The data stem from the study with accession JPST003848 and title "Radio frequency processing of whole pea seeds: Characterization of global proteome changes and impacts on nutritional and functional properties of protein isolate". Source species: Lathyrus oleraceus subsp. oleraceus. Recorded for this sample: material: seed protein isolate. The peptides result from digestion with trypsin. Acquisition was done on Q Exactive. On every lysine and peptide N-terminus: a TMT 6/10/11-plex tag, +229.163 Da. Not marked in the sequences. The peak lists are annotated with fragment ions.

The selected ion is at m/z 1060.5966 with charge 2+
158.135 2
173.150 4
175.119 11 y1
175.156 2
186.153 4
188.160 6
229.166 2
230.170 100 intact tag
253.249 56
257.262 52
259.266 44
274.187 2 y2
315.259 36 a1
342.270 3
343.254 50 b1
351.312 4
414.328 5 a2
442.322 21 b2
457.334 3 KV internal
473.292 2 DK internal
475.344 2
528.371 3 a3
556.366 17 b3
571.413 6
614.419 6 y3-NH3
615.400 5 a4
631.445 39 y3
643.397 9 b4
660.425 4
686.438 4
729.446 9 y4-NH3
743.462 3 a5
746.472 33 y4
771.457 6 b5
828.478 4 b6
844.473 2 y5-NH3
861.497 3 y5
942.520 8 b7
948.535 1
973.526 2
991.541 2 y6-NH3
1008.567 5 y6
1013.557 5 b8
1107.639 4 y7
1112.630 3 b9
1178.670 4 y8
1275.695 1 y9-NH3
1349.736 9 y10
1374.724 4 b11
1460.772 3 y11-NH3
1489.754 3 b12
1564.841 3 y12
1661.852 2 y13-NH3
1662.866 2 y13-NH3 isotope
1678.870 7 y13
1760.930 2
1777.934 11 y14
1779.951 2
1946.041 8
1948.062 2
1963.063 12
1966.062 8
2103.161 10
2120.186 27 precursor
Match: IVNSQGNAVFDDKVR
Confidence in the match: very high
Chemical formula: C87[13C]8H156N24[15N]2O28 | Calculated monoisotopic mass: 2119.1791 Da | Precursor mass error: -0.2 ppm | Intensity explained: 66% | Cleavages seen: 14 of 14 | Protein's organism: Pisum sativum | Measured neutral mass: 2119.179 Da | Residues whose order the peaks leave open: none